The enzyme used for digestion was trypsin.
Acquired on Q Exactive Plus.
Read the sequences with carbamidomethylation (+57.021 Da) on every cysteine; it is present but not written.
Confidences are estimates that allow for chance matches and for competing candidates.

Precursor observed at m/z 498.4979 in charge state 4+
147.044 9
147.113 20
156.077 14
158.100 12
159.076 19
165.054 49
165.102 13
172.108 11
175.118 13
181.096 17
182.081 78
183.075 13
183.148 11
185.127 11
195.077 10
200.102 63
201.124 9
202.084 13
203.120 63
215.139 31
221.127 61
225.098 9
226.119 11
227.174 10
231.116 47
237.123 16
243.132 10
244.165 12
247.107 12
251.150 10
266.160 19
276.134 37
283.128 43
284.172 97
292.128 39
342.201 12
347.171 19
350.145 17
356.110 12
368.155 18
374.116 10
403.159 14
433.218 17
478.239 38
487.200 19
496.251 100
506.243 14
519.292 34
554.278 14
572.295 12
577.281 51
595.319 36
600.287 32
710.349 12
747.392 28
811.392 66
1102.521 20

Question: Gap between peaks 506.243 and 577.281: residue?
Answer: It works out to 71.038, which fits alanine (A) (residue mass 71.037).

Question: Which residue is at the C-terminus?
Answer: Lysine, symbol K.

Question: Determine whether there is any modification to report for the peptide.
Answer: None.

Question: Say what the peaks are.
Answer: 147.113 -> y1 +K; 284.172 -> y2 +H; 200.102 -> y3²⁺ +D; 496.251 -> y4 +P; 595.319 -> y5 +V; 710.349 -> y6 +D; 811.392 -> y7 +T; 1102.521 -> y9 +YQ; 231.116 -> b2 +MV; 506.243 -> b4 +FQ; 577.281 -> b5 +A; 266.160 -> y2-H2O; 478.239 -> y4-H2O; 203.120 -> a2; 185.127 -> AL internal; 276.134 -> FQ internal; 292.128 -> QY internal; 347.171 -> FQA internal; 350.145 -> PDH internal

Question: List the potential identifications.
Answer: MVFQALAQYQTDVPDHK
How sure: almost certain, 99%

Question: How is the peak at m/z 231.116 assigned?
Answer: The peak at m/z 231.116 is the ion b2, which here means the first 2 residues (MV), charge 1+.

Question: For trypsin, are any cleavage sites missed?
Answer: Zero.

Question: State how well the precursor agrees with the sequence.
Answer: With a calculated m/z of 498.4977, the error comes to +0.3 ppm.

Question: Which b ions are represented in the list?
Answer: b2, b4 and b5.